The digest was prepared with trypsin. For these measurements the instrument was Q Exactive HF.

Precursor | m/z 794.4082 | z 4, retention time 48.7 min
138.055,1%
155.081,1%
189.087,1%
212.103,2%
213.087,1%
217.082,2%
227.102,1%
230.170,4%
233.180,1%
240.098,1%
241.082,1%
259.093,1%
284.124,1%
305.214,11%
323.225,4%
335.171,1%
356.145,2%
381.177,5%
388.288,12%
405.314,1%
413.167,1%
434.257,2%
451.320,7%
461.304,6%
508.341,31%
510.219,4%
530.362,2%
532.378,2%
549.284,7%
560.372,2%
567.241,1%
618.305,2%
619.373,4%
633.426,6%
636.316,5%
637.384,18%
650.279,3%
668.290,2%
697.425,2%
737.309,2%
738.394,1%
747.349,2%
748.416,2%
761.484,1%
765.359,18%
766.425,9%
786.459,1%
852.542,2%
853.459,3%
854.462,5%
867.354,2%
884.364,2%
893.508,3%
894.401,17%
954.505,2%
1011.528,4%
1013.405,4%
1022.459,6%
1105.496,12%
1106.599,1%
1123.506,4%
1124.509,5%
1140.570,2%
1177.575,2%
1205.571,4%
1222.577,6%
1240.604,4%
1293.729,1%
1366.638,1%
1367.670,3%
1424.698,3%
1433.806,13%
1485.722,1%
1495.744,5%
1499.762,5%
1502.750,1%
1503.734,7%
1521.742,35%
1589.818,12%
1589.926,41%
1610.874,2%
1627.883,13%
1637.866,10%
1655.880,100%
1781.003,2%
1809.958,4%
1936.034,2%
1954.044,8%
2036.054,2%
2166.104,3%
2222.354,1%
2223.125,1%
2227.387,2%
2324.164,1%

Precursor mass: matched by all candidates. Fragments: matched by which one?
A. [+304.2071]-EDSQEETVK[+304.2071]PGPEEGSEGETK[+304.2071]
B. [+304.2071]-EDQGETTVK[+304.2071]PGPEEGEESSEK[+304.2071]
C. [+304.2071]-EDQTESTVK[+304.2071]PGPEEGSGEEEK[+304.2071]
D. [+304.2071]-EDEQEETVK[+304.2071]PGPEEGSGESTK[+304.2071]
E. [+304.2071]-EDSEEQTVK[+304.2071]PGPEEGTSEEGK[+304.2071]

E, namely [+304.2071]-EDSEEQTVK[+304.2071]PGPEEGTSEEGK[+304.2071].

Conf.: 99%
Ions assigned: 508.341 (y2), 765.359 (b4), 637.384 (y3), 894.401 (b5), 1105.496 (b7-H2O), 305.214 (whole tag), 766.425 (y4), 451.320 (y1), 549.284 (b2), 1022.459 (b6), 633.426 (int. TVK[+304.2071]), 1222.577 (b8), 636.316 (b3), 1124.509 (b7 13C), 381.177 (int. PGPE), 1011.528 (y7), 1123.506 (b7), 619.373 (y3-H2O), 510.219 (int. PGPEE), 853.459 (y5), 434.257 (b1), 1140.570 (y8), 747.349 (b4-H2O), 748.416 (y4-H2O), 356.145 (int. PEE), 954.505 (y6), 618.305 (b3-H2O), 761.484 (int. QTVK[+304.2071]), 413.167 (int. GPEE), 567.241 (int. PGPEEG), 284.124 (int. GPE)